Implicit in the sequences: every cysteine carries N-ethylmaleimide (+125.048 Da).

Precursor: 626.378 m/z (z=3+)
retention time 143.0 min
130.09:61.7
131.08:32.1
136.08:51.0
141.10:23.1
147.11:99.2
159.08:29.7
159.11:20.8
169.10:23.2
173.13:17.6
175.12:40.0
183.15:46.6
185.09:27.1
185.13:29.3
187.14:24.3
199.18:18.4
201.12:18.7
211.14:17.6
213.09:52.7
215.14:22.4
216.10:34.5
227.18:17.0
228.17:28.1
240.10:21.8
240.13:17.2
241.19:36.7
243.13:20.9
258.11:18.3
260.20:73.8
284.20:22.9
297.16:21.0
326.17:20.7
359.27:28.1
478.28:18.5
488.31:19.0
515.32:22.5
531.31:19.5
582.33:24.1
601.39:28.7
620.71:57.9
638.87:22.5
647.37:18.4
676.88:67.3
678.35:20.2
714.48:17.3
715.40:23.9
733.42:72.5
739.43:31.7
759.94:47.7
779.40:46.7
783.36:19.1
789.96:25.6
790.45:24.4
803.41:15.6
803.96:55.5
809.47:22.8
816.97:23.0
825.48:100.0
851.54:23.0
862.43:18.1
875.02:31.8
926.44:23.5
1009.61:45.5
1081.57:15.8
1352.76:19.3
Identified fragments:
147.11 y1 +K
260.20 y2 +L
359.27 y3 +V
488.31 y4 +E
601.39 y5 +I
714.48 y6 +I
851.54 y7 +H
1009.61 y9 +GT
1352.76 y12 +TNQ
676.88 y12(2+)
733.42 y13(2+) +L
789.96 y14(2+) +L
825.48 y15(2+) +A
875.02 y16(2+) +V
228.17 b2 +KV
582.33 b11(2+)
638.87 b12(2+) +I
759.94 b14(2+) +IE
809.47 b15(2+) +V
130.09 y1-NH3
816.97 y15-NH3(2+)
211.14 b2-NH3
141.10 b3-H2O(2+)
620.71 p-NH3(3+)
131.08 int GT-CO
159.08 int GT
185.13 int AL
187.14 int LT-CO
199.18 int LL-CO
215.14 int LT
216.10 int TN
227.18 int LL
243.13 int IE
284.20 int VAL
Hits:
#1 KVALLTNQGTHIIEVLK (0.99)
Modifications: none
Chemical formula: C85H149N23O24
Monoisotopic mass: 1876.1146 Da
Backbone bonds with an ion: 13 of 16
Source protein: Nuclear pore complex protein Nup154 (Nup154, Q9V463)
Observed mass: 1876.112 Da
Order taken from the database: T6-Q8, G9-T10

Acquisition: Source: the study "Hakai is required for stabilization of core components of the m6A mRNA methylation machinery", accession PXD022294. Sample organism: Drosophila melanogaster. The sample: strain: S2R+; material: cells; genotype: control knockdown (lacZ dsRNA). Proteins were digested with trypsin. Spectra were acquired by HCD fragmentation; the instrument was Q Exactive Plus.